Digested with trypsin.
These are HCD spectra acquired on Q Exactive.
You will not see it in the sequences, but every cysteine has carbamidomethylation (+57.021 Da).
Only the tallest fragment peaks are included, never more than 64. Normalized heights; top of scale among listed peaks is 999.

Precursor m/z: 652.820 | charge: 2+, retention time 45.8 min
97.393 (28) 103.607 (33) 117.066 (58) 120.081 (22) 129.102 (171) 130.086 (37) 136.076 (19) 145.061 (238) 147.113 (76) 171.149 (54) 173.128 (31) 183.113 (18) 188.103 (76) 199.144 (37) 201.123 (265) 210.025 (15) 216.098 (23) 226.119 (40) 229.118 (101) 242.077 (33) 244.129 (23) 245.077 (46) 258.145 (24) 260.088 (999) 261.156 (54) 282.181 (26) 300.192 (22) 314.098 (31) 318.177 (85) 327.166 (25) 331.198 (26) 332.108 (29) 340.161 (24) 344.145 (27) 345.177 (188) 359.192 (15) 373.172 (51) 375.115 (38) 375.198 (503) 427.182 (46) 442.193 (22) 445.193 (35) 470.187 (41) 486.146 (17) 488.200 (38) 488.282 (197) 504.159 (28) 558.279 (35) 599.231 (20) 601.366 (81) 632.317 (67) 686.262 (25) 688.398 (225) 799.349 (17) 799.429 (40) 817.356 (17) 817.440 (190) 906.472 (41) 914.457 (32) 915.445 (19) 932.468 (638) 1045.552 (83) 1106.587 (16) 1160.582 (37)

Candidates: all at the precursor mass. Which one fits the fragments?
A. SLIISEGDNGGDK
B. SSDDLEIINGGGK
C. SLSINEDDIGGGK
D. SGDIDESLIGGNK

Option D: SGDIDESLIGGNK. Matched b and y ions per candidate: 2 for A, 3 for B, 4 for C and 16 for D.

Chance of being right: 99%
Fragment matches:
a(2): 117.066
y(1)-H2O: 129.102
y(1)-NH3: 130.086
b(2): 145.061
y(1): 147.113
internal SL-CO: 173.128
internal SL-H2O: 183.113
internal SL: 201.123
internal DI: 229.118
b(3)-H2O: 242.077
y(2)-NH3: 244.129
internal DE: 245.077
b(3): 260.088
y(2): 261.156
internal DES-H2O: 314.098
y(3): 318.177
internal DES: 332.108
internal DID: 344.145
a(4): 345.177
b(4): 373.172
y(4): 375.198
internal IDES: 445.193
b(5)-H2O: 470.187
b(5): 488.200
y(5): 488.282
b(6)-H2O: 599.231
y(6): 601.366
b(7)-H2O: 686.262
y(7): 688.398
b(8)-H2O: 799.349
y(8)-H2O: 799.429
b(8): 817.356
y(8): 817.440
y(9)-H2O: 914.457
y(9)-NH3: 915.445
y(9): 932.468
y(10): 1045.552
y(11): 1160.582